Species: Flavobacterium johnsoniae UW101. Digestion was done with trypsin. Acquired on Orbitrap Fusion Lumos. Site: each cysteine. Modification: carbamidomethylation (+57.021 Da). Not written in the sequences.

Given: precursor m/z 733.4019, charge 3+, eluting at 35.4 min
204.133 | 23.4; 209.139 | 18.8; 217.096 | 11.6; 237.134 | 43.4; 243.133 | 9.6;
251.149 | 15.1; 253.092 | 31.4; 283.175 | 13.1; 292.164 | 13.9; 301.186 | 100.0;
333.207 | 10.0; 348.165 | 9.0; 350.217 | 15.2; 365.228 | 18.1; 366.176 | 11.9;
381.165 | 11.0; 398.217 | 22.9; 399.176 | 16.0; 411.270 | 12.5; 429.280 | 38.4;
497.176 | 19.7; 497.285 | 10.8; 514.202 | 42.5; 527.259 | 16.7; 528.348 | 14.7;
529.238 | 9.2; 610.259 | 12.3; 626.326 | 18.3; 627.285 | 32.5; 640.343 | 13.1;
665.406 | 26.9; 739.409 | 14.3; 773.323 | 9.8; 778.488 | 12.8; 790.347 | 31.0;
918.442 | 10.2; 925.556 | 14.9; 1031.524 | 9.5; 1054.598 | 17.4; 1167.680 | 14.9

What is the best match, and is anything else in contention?
FNHDIYKIIEFLHVKPGK (0.99)

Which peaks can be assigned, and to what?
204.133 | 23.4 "y2"; 209.139 | 18.8 "int. HV-CO"; 217.096 | 11.6 "?"; 237.134 | 43.4 "int. HV"; 243.133 | 9.6 "int. IE";
251.149 | 15.1 "int. LH"; 253.092 | 31.4 "int. HD"; 283.175 | 13.1 "y3-H2O"; 292.164 | 13.9 "int. YK"; 301.186 | 100.0 "y3";
333.207 | 10.0 "y6 2+"; 348.165 | 9.0 "?"; 350.217 | 15.2 "int. LHV"; 365.228 | 18.1 "int. HVK"; 366.176 | 11.9 "int. HDI";
381.165 | 11.0 "b3-H2O"; 398.217 | 22.9 "int. FLH"; 399.176 | 16.0 "b3"; 411.270 | 12.5 "y4-H2O"; 429.280 | 38.4 "y4";
497.176 | 19.7 "b4-NH3"; 497.285 | 10.8 "int. FLHV"; 514.202 | 42.5 "b4"; 527.259 | 16.7 "int. EFLH"; 528.348 | 14.7 "y5";
529.238 | 9.2 "int. HDIY"; 610.259 | 12.3 "b5-NH3"; 626.326 | 18.3 "?"; 627.285 | 32.5 "b5"; 640.343 | 13.1 "?";
665.406 | 26.9 "y6"; 739.409 | 14.3 "?"; 773.323 | 9.8 "b6-NH3"; 778.488 | 12.8 "y7"; 790.347 | 31.0 "b6";
918.442 | 10.2 "b7"; 925.556 | 14.9 "y8"; 1031.524 | 9.5 "b8"; 1054.598 | 17.4 "y9"; 1167.680 | 14.9 "y10"

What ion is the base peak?
The ion at m/z 301.186 is y3, corresponding to the last 3 residues (PGK), charge 1+.